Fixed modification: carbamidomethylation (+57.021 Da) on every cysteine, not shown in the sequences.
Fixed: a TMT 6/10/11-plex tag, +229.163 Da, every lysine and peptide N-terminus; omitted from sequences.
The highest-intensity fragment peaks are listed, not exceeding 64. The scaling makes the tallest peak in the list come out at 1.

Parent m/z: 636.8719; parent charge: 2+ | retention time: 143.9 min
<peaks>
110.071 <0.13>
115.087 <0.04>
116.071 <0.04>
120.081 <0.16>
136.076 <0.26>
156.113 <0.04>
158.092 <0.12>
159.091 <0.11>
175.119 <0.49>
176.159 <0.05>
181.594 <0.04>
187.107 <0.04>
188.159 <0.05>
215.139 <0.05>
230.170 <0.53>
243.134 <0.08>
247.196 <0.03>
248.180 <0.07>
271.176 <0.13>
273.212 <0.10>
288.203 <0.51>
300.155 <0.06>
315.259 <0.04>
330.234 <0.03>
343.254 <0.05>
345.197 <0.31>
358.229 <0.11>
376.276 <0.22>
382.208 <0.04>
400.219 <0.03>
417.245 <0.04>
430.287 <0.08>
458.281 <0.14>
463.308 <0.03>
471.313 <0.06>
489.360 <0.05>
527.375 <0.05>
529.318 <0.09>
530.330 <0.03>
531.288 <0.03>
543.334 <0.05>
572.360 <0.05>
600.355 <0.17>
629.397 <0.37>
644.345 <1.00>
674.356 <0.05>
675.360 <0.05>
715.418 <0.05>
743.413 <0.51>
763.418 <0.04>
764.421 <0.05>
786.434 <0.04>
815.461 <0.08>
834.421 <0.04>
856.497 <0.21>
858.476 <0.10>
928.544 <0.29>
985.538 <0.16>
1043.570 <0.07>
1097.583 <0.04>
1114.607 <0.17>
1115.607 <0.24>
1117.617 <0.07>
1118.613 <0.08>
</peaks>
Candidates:
* DLADVLELR 99%
Mods: only the fixed ones
Chemical formula: C53[13C]4H98N13[15N]O18
Theoretical neutral mass: 1271.7288 Da
Error: +0.3 ppm
Intensity explained: 63%
Precursor neutral mass: 1271.729 Da
Stretches of unproven order: none
Assigned peaks:
* 175.119 = y1 +R
* 288.203 = y2 +L
* 417.245 = y3 +E
* 530.330 = y4 +L
* 629.397 = y5 +V
* 815.461 = y7 +AD
* 928.544 = y8 +L
* 345.197 = b1 +D
* 458.281 = b2 +L
* 529.318 = b3 +A
* 644.345 = b4 +D
* 743.413 = b5 +V
* 856.497 = b6 +L
* 985.538 = b7 +E
* 158.092 = y1-17
* 271.176 = y2-17
* 400.219 = y3-17
* 430.287 = a2
* 715.418 = a5
* 215.139 = internal-LE-28
* 243.134 = internal-LE
* 300.155 = internal-LAD
* 230.170 = cleaved tag

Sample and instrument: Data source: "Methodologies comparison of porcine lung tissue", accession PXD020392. Origin (species): Sus scrofa domesticus. Sample details: material: lung tissue; tmt mix: control and hydrogen sulfide inhalation lung samples; fraction: fraction 4. Proteins were digested with trypsin. Run on Orbitrap Fusion Lumos, fragmented with HCD.